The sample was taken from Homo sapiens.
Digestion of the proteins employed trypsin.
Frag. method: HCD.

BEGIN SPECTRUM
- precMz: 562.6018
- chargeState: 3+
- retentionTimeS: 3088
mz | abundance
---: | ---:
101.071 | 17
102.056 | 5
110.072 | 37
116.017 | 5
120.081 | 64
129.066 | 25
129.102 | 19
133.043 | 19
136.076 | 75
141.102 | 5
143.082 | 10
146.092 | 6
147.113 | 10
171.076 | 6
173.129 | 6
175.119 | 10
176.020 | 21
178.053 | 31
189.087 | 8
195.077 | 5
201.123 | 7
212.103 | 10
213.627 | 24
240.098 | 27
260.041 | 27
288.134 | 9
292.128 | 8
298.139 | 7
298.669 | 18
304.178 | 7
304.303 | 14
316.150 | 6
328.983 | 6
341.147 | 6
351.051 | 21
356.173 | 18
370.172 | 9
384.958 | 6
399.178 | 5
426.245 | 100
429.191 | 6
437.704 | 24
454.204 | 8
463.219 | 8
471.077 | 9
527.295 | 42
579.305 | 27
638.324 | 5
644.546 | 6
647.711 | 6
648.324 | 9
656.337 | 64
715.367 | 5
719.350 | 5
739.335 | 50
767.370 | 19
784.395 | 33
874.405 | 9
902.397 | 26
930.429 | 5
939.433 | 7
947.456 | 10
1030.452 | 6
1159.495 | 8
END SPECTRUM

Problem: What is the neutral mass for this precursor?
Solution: By the relation M = (m/z − 1.00728) × 3, M is 1684.784 Da.

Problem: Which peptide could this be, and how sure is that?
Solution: FRQFC(cam)YQETPGPR (0.99)

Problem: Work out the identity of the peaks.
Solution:
y_4 426.245
immonium Y 136.076
immonium F 120.081
y_6 656.337
b_5 739.335
y_5 527.295
y_7 784.395
b_4 579.305
b_6 902.397
y_4++ 213.627
y_7-NH3 767.370
immonium C(cam) 133.043
immonium Q 101.071
y_1 175.119
y_8 947.456
a_6 874.405
b_5++ 370.172
int. YQ 292.128
b_8 1159.495
b_2 304.178
b_7 1030.452
y_8-NH3 930.429
y_6-H2O 638.324
immonium E 102.056

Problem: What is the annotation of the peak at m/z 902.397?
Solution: Peak at m/z 902.397, assigned b_6: the first 6 residues (FRQFCY), charge 1+.

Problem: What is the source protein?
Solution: SCAN domain-containing protein 3 (SCAND3, Q6R2W3), residues 55 to 67 (other genes whose proteins hold it: 1).

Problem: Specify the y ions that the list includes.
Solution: y1, y4, y5, y6, y7 and y8.